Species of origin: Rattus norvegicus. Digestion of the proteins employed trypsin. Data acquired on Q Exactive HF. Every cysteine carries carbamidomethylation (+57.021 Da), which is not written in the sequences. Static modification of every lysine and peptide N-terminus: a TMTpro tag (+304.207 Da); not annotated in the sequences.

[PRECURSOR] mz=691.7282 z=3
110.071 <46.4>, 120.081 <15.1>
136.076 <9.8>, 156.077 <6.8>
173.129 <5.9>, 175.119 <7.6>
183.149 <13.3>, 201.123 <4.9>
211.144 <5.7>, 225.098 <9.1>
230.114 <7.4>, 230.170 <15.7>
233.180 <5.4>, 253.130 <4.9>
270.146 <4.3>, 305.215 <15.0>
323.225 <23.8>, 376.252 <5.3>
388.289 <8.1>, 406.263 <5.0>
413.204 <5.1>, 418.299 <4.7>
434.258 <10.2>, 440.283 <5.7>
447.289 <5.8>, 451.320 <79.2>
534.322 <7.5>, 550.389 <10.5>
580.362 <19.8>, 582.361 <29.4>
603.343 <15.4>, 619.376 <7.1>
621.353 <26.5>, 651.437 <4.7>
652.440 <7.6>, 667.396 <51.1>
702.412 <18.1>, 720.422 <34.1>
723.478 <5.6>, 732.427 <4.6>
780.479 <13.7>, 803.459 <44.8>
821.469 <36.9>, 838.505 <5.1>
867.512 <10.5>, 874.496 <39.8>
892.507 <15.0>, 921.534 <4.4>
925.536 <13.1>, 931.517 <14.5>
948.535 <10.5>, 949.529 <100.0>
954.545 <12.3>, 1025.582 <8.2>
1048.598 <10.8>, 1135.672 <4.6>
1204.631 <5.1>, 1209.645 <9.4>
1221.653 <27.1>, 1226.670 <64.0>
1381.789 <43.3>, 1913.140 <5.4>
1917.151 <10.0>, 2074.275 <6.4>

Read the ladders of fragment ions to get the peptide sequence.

The neutral mass is 2072.163 Da for the 3+ precursor at m/z 691.7282.

The y ladder begins at 19.018 (water plus a proton) and is read from the C-terminus:
y1 451.320: +432.302 = K(+304.21)
y2 580.362: +129.042 = E
y3 667.396: +87.034 = S
y4 780.479: +113.083 = L/I
y5 867.512: +87.033 = S
y6 954.545: +87.033 = S
y7 1025.582: +71.037 = A
Remainder from the last y ion to MH+: 1047.59 = an unread stretch

b ladder from the N-terminus, baseline proton = 1.007:
b1 376.252: +375.245 = A with the terminal +304.21
b2 447.289: +71.037 = A
b3 534.322: +87.033 = S
b4 621.353: +87.031 = S
b5 720.422: +99.069 = V
b6 821.469: +101.047 = T
b7 892.507: +71.038 = A
b8 949.529: +57.022 = G
b9 1048.598: +99.069 = V

Peptide matched to the spectrum: AASSVTAGVASSLSEK, computed mass 2072.161 Da. Telling L from I takes more than these masses.

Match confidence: very high
Labelled peaks: 451.320 = y1; 580.362 = y2; 667.396 = y3; 780.479 = y4; 867.512 = y5; 434.258 = y5^2; 954.545 = y6; 1025.582 = y7; 376.252 = b1; 447.289 = b2; 534.322 = b3; 621.353 = b4; 720.422 = b5; 821.469 = b6; 892.507 = b7; 949.529 = b8; 1048.598 = b9; 603.343 = b4-H2O; 702.412 = b5-H2O; 803.459 = b6-H2O; 874.496 = b7-H2O; 931.517 = b8-H2O; 921.534 = a8; 173.129 = int(VT-CO); 201.123 = int(VT); 230.114 = int(TAG); 305.215 = whole tag